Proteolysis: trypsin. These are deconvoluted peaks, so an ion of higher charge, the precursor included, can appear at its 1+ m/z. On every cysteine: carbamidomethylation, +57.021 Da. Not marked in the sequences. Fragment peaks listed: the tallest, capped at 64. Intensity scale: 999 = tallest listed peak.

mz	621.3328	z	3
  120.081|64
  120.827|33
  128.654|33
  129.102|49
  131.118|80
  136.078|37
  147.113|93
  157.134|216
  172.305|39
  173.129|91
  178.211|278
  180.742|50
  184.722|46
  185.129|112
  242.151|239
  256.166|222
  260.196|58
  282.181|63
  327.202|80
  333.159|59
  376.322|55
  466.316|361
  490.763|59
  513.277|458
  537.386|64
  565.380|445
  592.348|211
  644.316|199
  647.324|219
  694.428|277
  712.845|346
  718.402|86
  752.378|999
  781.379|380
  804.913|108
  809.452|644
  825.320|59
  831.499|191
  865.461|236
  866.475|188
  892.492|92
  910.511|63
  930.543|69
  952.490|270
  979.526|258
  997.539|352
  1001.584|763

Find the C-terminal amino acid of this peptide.
Lysine, written K.

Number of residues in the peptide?
It contains 16 residues.

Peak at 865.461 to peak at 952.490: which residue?
The gap comes to 87.029. The residue that fits is serine (S), residue mass 87.032.

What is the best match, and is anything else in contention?
RPVLVEDTSLCFNALK [very high, 99%]

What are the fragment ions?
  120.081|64 imm F
  120.827|33 ?
  128.654|33 ?
  129.102|49 y1-H2O
  131.118|80 ?
  136.078|37 ?
  147.113|93 y1
  157.134|216 int(AL-CO)
  172.305|39 ?
  173.129|91 ?
  178.211|278 ?
  180.742|50 ?
  184.722|46 ?
  185.129|112 int(AL)
  242.151|239 ?
  256.166|222 ?
  260.196|58 y2
  282.181|63 ?
  327.202|80 ?
  333.159|59 int(FNA)
  376.322|55 ?
  466.316|361 b4
  490.763|59 b9-NH3++
  513.277|458 ?
  537.386|64 a5
  565.380|445 b5
  592.348|211 y5
  644.316|199 ?
  647.324|219 ?
  694.428|277 b6
  712.845|346 ?
  718.402|86 ?
  752.378|999 y6
  781.379|380 ?
  804.913|108 y14++
  809.452|644 b7
  825.320|59 ?
  831.499|191 ?
  865.461|236 y7
  866.475|188 ?
  892.492|92 b8-H2O
  910.511|63 b8
  930.543|69 ?
  952.490|270 y8
  979.526|258 b9-H2O
  997.539|352 b9
  1001.584|763 ?

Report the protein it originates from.
Inosine triphosphate pyrophosphatase (LOC113501491, A0A7E5WDF6, Trichoplusia ni), residues 62 to 77.

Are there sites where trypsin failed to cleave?
No missed cleavages.

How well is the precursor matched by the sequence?
Calc. m/z 621.3329, error -0.1 ppm.